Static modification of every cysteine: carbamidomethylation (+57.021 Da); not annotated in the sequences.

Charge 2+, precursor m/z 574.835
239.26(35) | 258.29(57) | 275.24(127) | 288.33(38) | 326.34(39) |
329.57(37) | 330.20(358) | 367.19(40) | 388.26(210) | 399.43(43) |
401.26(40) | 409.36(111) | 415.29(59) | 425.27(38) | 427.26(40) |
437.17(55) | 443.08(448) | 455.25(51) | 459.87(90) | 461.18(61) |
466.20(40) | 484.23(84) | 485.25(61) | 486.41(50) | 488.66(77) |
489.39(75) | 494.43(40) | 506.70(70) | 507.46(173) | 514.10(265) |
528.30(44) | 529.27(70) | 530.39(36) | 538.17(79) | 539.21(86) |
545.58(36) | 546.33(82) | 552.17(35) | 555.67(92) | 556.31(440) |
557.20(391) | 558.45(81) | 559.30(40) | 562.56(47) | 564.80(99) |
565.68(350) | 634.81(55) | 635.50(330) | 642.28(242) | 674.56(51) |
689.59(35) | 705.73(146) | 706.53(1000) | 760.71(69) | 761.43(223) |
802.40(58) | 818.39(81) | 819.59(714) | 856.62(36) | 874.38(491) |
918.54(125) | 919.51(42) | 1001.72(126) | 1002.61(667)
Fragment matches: y4 507.46, y5 635.50, y6 706.53, y7 819.59, y8 918.54, y8++ 459.87, b3 330.20, b4 443.08, b5 514.10, b6 642.28, y4-H2O 489.39, b4-H2O 425.27, a4 415.29, parent-H2O++ 565.68, y8 isotope 919.51
Putative peptide: DDVIAQLIQK[+6.0201]
P(correct): 0.99
Alternative assignments: none close
Modified residues: a heavy SILAC label on K10; Calculated mass: 1147.6544 Da; Matched intensity: 46%; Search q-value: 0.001; Source protein: Nucleolar protein 9 (NOP9, P47077); Species: Saccharomyces cerevisiae; Measured neutral mass: 1147.655 Da

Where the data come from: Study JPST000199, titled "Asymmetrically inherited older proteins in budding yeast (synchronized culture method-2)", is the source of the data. Material from Saccharomyces cerevisiae was analysed. Recorded for this sample: run type: fraction series; material: daughter cells; time: one synchronized cell cycle from virgin G1 cells; fraction: 1. Protein cleavage by trypsin. Instrument: LTQ Orbitrap. Fragments were measured at unit resolution, so match them within 0.5 m/z.